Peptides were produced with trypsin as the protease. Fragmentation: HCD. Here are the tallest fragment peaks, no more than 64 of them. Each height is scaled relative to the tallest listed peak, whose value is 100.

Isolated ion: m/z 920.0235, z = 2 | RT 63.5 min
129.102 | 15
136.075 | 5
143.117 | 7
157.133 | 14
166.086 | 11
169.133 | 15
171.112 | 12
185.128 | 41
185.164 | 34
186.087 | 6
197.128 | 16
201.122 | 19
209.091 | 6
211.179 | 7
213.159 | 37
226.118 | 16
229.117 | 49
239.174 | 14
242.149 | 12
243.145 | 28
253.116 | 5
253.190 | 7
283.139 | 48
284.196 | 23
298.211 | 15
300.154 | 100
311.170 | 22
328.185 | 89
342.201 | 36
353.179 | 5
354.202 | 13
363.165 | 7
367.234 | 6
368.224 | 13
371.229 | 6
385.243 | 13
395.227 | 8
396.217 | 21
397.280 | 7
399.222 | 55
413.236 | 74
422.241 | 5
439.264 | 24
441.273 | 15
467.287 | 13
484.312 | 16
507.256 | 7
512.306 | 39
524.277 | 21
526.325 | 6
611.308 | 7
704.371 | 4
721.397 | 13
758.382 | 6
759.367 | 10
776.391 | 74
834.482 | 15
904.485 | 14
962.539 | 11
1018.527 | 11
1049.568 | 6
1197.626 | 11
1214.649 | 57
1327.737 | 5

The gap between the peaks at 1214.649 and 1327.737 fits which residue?
Measured gap 113.088 versus residue mass 113.084: a match to leucine or isoleucine (L/I).

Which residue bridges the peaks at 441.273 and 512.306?
Observed difference: 71.033. Matching residue: alanine (A). Residue mass: 71.037.

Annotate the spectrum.
166.09 y1 +F; 253.12 y2 +S; 776.39 y7; 904.49 y8 +K; 1018.53 y9 +N; 1214.65 y11 +PV; 1327.74 y12 +I; 213.16 b2 +VL; 328.19 b3 +D; 441.27 b4 +L; 512.31 b5 +A; 363.17 y3-H2O; 758.38 y7-H2O; 759.37 y7-NH3; 1197.63 y11-NH3; 185.16 a2; 484.31 a5; 283.14 int PGQ; 298.21 int LAI; 300.15 int DLA; 311.17 int PVN; 342.20 int LDL; 413.24 int LDLA; 439.26 int PVNK; 524.28 int PGQLQ

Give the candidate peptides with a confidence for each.
VLDLAIPVNKPGQLQSF (0.99)

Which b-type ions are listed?
b2, b3, b4 and b5.

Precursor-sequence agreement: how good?
The calculated m/z equals 920.0224; accordingly, the error equals +1.2 ppm.

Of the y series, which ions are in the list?
y1, y2, y7, y8, y9, y11 and y12.